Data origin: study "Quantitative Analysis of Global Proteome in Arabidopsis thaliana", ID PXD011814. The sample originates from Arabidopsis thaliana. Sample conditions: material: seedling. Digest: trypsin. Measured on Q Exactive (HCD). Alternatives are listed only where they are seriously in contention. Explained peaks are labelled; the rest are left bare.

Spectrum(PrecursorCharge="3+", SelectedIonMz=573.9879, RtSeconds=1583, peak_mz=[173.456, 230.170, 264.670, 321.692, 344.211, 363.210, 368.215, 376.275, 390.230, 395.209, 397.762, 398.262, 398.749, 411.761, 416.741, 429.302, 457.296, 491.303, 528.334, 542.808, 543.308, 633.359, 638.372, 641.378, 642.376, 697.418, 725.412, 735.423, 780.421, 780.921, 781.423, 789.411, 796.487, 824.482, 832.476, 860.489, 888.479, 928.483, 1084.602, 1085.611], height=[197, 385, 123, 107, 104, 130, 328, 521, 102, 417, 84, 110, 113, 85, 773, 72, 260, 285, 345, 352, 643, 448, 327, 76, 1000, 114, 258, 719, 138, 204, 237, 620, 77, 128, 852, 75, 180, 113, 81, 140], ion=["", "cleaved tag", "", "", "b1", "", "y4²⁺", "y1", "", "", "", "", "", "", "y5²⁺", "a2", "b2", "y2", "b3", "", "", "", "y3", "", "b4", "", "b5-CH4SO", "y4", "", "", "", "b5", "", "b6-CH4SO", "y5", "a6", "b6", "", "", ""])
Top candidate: [TMT6plex]-NIANM[Oxidation]VPPFDK[TMT6plex] - very high, 99%
Molecular formula: C72[13C]8H128N16[15N]2O21S | Monoisotopic mass: 1718.9431 Da | Mass error: -0.7 ppm | Matched intensity: 64% | Bonds covered: 10 of 10 | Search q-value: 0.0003